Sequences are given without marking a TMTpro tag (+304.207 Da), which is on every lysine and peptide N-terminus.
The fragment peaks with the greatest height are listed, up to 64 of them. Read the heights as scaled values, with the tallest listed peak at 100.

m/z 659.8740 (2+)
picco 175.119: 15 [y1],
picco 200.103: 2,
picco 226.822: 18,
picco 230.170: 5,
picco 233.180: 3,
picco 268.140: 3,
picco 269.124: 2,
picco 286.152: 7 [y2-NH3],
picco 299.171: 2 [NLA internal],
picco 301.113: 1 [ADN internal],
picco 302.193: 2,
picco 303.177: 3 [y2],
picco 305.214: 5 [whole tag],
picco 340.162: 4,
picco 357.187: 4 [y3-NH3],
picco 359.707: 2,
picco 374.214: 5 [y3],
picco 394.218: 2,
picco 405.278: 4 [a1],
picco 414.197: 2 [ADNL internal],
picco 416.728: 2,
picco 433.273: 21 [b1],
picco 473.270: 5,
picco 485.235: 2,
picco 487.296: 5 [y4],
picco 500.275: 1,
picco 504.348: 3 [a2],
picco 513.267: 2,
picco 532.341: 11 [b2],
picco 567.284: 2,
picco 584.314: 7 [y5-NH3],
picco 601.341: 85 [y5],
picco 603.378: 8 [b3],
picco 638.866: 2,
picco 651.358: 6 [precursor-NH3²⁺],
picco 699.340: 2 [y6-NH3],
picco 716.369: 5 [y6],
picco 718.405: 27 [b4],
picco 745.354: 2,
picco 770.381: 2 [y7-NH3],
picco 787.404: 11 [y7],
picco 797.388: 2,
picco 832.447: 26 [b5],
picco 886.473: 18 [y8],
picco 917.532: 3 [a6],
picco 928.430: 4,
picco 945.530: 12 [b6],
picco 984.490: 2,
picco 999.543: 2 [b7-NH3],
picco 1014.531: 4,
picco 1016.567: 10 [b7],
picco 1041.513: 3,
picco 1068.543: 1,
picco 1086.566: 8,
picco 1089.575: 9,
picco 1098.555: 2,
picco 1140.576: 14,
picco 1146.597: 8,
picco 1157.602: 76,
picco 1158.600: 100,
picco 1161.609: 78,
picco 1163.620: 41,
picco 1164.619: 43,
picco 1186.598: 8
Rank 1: QVADNLAQR (confidence 0.99)
Error: +0.7 ppm | Bond coverage: 8 of 8 | Observed mass: 1317.733 Da | Stretches of unproven order: none

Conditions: Digestion enzyme: trypsin. Instrument for these spectra: Orbitrap Fusion Lumos.